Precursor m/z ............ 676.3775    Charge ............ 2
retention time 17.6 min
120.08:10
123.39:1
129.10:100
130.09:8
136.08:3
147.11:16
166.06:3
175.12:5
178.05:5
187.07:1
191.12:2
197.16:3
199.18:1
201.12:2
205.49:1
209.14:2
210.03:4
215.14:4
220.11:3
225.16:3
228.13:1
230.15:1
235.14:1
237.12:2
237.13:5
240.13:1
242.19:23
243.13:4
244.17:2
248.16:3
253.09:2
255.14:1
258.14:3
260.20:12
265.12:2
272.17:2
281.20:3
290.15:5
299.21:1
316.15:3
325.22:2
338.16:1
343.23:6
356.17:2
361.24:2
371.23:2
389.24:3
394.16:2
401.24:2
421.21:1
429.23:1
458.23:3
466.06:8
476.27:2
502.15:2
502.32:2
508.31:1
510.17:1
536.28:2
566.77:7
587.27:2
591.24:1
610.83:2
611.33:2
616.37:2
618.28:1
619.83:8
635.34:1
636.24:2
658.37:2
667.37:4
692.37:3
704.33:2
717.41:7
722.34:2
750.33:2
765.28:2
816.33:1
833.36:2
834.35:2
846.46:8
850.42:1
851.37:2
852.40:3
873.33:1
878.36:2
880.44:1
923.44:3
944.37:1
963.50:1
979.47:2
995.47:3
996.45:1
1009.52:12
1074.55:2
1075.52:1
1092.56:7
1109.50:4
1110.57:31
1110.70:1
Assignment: LKTYETNLEIK
Confidence: very strong
Other contenders: -
Modifications: none; Molecular formula: C61H102N14O20; Calculated mass: 1350.7395 Da; Explained intensity: 61%; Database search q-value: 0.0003; Source protein: NACHT, LRR and PYD domains-containing protein 7 (NLRP7, Q8WX94); Position in protein: 938-948; Taxon: Homo sapiens; Measured neutral mass: 1350.740 Da; Order not shown by the fragments: none
Peak assignments: y1-H2O at 129.10, y1-NH3 at 130.09, imm Y at 136.08, y1 at 147.11, b2-NH3 at 225.16, b2 at 242.19, y2 at 260.20, b3-H2O at 325.22, b3 at 343.23, y3-H2O at 371.23, y3 at 389.24, internal TYE at 394.16, internal ETNL at 458.23, y4 at 502.32, y10-H2O(2+) at 610.83, y10-H2O(2+) iso1 at 611.33, y5 at 616.37, y10(2+) at 619.83, b5 at 635.34, p-H2O(2+) at 667.37, y6 at 717.41, y7 at 846.46, y8 at 1009.52, b9-H2O at 1074.55, b9-NH3 at 1075.52, b9 at 1092.56, y9 at 1110.57

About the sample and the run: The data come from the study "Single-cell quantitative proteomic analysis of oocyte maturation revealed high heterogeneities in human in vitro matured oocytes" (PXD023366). Sample from Homo sapiens. Experimental condition: material: oocyte (single cell); time: metaphase II; treatment: in vivo maturation. Digestion: trypsin. Note that the data were acquired on Q Exactive HF with HCD fragmentation.